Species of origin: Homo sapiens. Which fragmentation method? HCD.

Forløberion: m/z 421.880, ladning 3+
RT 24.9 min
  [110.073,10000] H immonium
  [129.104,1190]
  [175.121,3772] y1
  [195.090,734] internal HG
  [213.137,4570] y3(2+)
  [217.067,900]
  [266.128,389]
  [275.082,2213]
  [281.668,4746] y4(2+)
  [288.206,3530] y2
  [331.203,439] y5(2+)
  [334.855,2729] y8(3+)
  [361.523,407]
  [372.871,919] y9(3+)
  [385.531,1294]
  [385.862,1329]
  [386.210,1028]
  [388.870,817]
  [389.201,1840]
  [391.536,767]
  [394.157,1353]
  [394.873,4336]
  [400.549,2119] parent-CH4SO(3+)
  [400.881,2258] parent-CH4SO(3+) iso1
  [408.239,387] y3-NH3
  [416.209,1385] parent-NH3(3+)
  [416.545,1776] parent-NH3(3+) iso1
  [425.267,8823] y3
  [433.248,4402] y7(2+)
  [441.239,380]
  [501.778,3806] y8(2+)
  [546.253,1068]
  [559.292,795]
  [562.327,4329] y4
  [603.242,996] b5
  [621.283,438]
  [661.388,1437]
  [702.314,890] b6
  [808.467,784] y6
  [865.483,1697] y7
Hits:
- M[Oxidation]NHGFVHHIR | 99%
Modifications: oxidation on M1; Formula: C55H82N20O13S; Calculated monoisotopic mass: 1262.6091 Da; Share of listed intensity explained: 75%; Taxon: Homo sapiens; Order not shown by the fragments: none